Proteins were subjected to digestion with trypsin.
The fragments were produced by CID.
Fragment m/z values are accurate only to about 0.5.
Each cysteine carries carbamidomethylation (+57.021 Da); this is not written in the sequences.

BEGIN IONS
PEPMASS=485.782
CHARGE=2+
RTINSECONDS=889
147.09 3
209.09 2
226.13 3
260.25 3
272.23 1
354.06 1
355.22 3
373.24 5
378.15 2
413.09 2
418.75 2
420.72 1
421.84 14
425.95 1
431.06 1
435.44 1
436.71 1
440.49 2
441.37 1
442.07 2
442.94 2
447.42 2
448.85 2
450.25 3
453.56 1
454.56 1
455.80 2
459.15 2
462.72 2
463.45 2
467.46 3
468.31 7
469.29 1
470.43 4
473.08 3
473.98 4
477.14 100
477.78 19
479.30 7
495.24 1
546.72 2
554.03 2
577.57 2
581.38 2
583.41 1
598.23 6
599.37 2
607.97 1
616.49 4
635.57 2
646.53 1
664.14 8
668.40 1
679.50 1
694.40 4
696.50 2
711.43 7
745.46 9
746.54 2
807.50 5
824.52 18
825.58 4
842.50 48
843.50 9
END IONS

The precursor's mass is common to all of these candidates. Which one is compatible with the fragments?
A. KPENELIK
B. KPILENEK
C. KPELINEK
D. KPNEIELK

KPENELIK (A). Matched b and y fragment ions: 14 for A, 10 for B, 12 for C and 11 for D.

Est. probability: 99%
Ion assignments:
147.09,y1
209.09,b2-NH3
226.13,b2
260.25,y2
355.22,b3
421.84,y7(2+)
477.14,precursor-H2O(2+)
598.23,b5
616.49,y5
694.40,b6-NH3
711.43,b6
745.46,y6
746.54,y6+i
807.50,b7-NH3
824.52,b7
825.58,b7+i
842.50,y7
843.50,y7+i